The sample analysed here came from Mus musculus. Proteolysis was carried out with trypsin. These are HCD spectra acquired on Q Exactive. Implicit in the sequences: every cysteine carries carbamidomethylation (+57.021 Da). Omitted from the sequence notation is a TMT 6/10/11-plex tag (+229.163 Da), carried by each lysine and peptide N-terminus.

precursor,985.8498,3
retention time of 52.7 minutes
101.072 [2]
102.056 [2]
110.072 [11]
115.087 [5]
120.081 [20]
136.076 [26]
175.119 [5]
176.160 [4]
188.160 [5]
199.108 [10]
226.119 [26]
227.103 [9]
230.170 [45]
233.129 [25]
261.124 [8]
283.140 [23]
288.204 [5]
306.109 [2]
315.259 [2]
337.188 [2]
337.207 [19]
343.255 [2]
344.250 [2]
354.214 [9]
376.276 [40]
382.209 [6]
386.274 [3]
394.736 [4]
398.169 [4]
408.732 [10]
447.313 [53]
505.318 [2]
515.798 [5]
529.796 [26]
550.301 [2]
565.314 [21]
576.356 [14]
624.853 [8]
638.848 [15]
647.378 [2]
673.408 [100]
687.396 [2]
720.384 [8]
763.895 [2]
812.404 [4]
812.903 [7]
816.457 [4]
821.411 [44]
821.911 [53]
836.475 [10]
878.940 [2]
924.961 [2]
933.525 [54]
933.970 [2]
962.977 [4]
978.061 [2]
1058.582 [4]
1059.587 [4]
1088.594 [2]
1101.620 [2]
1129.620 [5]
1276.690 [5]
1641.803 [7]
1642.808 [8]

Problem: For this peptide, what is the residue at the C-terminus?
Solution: Lysine, i.e. K.

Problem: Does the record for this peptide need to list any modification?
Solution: None to report.

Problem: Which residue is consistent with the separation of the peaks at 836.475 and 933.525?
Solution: Observed 97.050, residue mass 97.053, matched to proline (P).

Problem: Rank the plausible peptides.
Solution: {"RGPFELEAFYSDPQGVPYPEAK": 0.99}

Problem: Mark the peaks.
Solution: 101.072 is imm. Q; 102.056 is imm. E; 120.081 is imm. F; 136.076 is imm. Y; 199.108 is internal PE-CO; 226.119 is internal PQ; 227.103 is internal PE; 230.170 is cleaved tag; 233.129 is internal PY-CO; 261.124 is internal PY; 283.140 is internal PQG; 337.207 is y4(2+); 376.276 is y1; 382.209 is internal PQGV; 386.274 is b1; 398.169 is internal FYS; 408.732 is b5(2+); 447.313 is y2; 529.796 is b7(2+); 565.314 is b8(2+); 576.356 is y3; 638.848 is b9(2+); 673.408 is y4; 720.384 is b10(2+); 763.895 is b11(2+); 812.404 is b12-H2O(2+); 812.903 is b12-NH3(2+); 816.457 is b5; 821.411 is b12(2+); 821.911 is b12(2+) isotope; 836.475 is y5; 924.961 is b14-H2O(2+); 933.525 is y6; 933.970 is b14(2+); 1058.582 is b7; 1059.587 is b7 isotope; 1101.620 is a8; 1129.620 is b8; 1276.690 is b9; 1641.803 is b12; 1642.808 is b12 isotope

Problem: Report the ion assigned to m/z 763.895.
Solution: It is b11(2+) at m/z 763.895: the first 11 residues (RGPFELEAFYS), charge 2+.

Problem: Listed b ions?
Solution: b1, b5, b7, b8, b9, b10, b11, b12 and b14.

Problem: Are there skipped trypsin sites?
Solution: missed=1; after R1.